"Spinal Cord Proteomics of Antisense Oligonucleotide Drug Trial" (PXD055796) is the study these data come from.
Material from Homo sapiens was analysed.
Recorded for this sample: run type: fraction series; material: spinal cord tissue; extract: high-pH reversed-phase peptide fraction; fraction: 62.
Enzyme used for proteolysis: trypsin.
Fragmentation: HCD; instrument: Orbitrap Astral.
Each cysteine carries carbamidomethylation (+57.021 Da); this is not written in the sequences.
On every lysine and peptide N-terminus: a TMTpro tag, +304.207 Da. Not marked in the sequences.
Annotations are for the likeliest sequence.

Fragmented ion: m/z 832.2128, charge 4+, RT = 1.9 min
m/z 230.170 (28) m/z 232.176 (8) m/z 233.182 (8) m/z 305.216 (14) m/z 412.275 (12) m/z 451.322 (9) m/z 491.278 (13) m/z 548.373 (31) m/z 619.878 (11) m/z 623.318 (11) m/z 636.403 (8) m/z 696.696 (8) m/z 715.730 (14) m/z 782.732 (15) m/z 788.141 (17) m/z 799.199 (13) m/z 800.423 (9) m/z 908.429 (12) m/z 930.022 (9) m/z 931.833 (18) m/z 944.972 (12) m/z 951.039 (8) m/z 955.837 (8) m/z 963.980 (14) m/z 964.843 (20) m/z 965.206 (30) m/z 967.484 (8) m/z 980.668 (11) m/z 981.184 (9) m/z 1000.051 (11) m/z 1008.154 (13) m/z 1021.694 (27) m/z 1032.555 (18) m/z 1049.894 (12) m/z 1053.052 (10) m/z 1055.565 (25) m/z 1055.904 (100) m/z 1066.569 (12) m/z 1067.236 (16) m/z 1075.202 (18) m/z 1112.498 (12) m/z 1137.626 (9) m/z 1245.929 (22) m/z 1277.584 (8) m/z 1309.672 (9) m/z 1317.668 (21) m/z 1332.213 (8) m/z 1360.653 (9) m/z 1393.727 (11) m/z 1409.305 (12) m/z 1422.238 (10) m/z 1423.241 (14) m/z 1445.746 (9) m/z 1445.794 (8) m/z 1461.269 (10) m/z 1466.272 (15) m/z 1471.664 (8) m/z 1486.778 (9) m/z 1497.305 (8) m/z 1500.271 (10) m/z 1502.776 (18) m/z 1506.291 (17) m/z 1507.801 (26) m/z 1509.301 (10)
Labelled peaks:
451.32	y(1)
548.37	y(2)
980.67	y(3)
619.88	y(5)(2+)
715.73	y(10)(3+)
1137.63	y(11)(2+)
491.28	b(2)
696.70	b(10)(3+)
782.73	b(12)(3+)
1000.05	y(9)-NH3(2+)
1409.31	y(13)-H2O(2+)
305.22	whole tag
Candidate: GEKEEEDKDDEEKPK (confident, 99%)
PTMs: only the fixed ones
Chemical formula: C113[13C]35H242N24[15N]10O49
Error: -4.4 ppm
Order not shown by the fragments: G1-E2, K3-E4, E6-D10